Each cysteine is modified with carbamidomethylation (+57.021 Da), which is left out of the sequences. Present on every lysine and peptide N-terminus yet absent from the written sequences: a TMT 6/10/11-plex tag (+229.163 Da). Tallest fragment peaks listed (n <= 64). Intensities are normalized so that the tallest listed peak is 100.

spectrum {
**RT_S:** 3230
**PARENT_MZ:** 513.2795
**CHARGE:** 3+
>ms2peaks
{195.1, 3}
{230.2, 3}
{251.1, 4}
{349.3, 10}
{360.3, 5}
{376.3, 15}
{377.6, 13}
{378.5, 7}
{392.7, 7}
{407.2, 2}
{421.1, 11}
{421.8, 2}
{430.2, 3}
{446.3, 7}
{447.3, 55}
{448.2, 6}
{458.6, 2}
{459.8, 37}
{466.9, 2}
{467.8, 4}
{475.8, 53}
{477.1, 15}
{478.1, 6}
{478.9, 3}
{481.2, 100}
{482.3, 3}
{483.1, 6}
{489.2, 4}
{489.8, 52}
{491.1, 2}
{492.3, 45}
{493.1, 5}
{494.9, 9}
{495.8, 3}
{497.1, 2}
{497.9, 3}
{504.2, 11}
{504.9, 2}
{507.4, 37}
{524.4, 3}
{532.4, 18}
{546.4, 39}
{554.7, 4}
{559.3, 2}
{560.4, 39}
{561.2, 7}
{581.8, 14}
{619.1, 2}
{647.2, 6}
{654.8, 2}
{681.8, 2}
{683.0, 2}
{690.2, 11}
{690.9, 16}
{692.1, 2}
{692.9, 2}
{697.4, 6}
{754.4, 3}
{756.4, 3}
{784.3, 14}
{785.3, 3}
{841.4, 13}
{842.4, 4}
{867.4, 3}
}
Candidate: AEGCHGHLAK
P(correct): 99%
Calculated mass: 1536.8237 Da | Bond coverage: 7 of 9 | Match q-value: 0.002 | Taxon: Rattus norvegicus | Order not fixed by the main ion series: A1-E2, G3-C4
Peak assignments:
ion	m/z
y2	447.3
b7++	489.8
y3	560.4
b8++	546.4
p-H2O+++	507.4
y1	376.3
b5	784.3
b9++	581.8
b6	841.4
y5++	377.6
b6++	421.1
y4++	349.3
y3 isotope	561.2
y6++	446.3
b5++	392.7
b4	647.2
y2 isotope	448.2
y4	697.4
b6 isotope	842.4
b2	430.2
y5	754.4
b5 isotope	785.3

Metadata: The sample originates from Rattus norvegicus. Liver homogenised, or plasma depleted of six abundant proteins; SDS denaturation, TCEP/iodoacetamide, acetone precipitation, trypsin/LysC digest, TMT labelling, high-pH reversed-phase fractionation into 8 fractions; nanoLC C18 75 cm, Orbitrap Fusion Lumos SPS-MS3. Experimental condition: strain: Han Wistar (RjHan:WI); time: 12 weeks on diet; diet: CDAA and CSAA animals mixed in one TMT plex. Digestion enzyme: trypsin. Note that the data were acquired on Orbitrap Fusion Lumos with CID fragmentation. Fragments were measured at unit resolution, so match them within 0.5 m/z.